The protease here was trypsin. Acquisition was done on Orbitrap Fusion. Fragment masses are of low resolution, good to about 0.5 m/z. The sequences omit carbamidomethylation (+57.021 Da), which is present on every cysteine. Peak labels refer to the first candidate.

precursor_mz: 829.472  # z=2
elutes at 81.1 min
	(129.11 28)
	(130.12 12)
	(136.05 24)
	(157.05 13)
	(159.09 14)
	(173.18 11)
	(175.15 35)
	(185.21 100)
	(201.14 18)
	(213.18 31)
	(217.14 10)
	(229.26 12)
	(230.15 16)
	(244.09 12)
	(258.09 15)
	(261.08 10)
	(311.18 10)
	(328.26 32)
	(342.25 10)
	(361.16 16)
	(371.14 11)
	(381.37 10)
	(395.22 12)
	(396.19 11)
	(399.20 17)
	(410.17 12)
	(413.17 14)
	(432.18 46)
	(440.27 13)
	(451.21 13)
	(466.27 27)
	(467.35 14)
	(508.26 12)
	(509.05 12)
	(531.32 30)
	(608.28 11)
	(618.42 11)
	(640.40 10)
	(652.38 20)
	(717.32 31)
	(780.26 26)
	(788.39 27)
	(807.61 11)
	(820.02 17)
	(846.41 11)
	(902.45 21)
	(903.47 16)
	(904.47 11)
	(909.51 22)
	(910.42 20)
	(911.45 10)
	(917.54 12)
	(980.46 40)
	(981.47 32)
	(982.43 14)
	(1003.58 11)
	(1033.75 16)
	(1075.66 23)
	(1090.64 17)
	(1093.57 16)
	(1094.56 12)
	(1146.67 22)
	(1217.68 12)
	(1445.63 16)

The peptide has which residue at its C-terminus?
K, that is, lysine.

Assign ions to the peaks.
846.41 is y8 | 917.54 is y9 +A | 1075.66 is y11 +GT | 1146.67 is y12 +A | 1217.68 is y13 +A | 1445.63 is y15 +DL | 780.26 is y16 2+ +L | 213.18 is b2 +VL | 328.26 is b3 +D | 640.40 is b7 | 129.11 is y1-H2O | 201.14 is y2-NH3 | 980.46 is b11-H2O | 185.21 is a2 | 413.17 is a4 | 981.47 is b11-H2O isotope

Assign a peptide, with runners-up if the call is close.
VLDLAAGTAVSTVELAK - confident, 99%

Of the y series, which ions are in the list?
y8, y9, y11, y12, y13, y15 and y16.